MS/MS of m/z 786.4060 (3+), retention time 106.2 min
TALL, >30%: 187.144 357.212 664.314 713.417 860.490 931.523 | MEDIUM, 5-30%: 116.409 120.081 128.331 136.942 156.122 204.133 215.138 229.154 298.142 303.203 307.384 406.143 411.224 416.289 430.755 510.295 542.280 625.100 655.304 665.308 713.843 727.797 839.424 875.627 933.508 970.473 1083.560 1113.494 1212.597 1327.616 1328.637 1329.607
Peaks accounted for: 204.133 -> y2, 303.203 -> y3, 416.289 -> y4, 713.417 -> y7, 357.212 -> y7++, 860.490 -> y8, 430.755 -> y8++, 931.523 -> y9, 215.138 -> b2, 839.424 -> b8, 970.473 -> b9, 1083.560 -> b10, 542.280 -> b10++, 1212.597 -> b11, 1327.616 -> b12, 664.314 -> b12++, 713.843 -> b13++, 655.304 -> b12-H2O++, 187.144 -> a2, 298.142 -> internal-PAE, 411.224 -> internal-PAEI, 510.295 -> internal-PAEIV, 120.081 -> immonium F
Candidate peptides: {"TLTSVHEAMLEDVAFPAEIVGK": "confident"}
Modified residues: none; Molecular formula: C105H169N25O34S; Calculated monoisotopic mass: 2356.1984 Da; Precursor error: -1.0 ppm; Share of listed intensity explained: 79%; Order not fixed by the main ion series: T1-L2, T3-A8, P16-E18, G21-K22

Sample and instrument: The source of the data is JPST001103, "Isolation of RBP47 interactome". Organism(s): Arabidopsis thaliana. Experimental condition: material: leaf; extract: anti-GFP immunoprecipitate, on-bead tryptic digest. Digestion: trypsin. Mass spectrometer: LTQ Orbitrap.